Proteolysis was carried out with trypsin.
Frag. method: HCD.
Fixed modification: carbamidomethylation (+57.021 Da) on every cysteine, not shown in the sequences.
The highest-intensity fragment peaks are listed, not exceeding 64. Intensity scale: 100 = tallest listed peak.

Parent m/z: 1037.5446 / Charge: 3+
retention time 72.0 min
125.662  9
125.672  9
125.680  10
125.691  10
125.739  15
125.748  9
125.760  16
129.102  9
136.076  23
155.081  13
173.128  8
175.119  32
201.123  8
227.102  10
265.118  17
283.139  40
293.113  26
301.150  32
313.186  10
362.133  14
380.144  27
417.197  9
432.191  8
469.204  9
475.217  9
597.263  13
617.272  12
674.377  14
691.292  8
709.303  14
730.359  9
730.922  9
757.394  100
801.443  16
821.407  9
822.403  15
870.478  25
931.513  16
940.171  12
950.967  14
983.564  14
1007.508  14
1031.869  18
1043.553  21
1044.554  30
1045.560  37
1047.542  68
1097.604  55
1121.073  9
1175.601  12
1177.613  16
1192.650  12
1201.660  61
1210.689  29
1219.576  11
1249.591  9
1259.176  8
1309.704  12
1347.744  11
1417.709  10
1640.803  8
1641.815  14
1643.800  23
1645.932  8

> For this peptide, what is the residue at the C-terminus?
It is arginine (R).

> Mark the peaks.
y1 +R (175.119) | y6 (757.394) | y7 +I (870.478) | y8 +L (983.564) | y9 +N (1097.604) | y10 +I (1210.689) | y11 +H (1347.744) | y11++ (674.377) | y12++ +L (730.922) | y16++ (931.513) | y21++ (1201.660) | y22++ +D (1259.176) | y23++ +T (1309.704) | y25+++ +SL (940.171) | b2 +YE (293.113) | b3 +S (380.144) | b6 +LTD (709.303) | b11 (1249.591) | b17++ (950.967) | b18++ +I (1007.508) | b20++ +NL (1121.073) | b21++ +I (1177.613) | y21-H2O++ (1192.650) | b3-H2O (362.133) | b4-H2O (475.217) | b6-H2O (691.292) | a2 (265.118) | precursor-NH3+++ (1031.869) | internal SL-CO (173.128) | internal SL (201.123) | internal PSK (313.186) | internal SLTD (417.197) | Imm-Y (136.076)

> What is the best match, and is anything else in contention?
YESLTDPSKLDSGKELHINLIPNKQDR
Estimated confidence: almost certain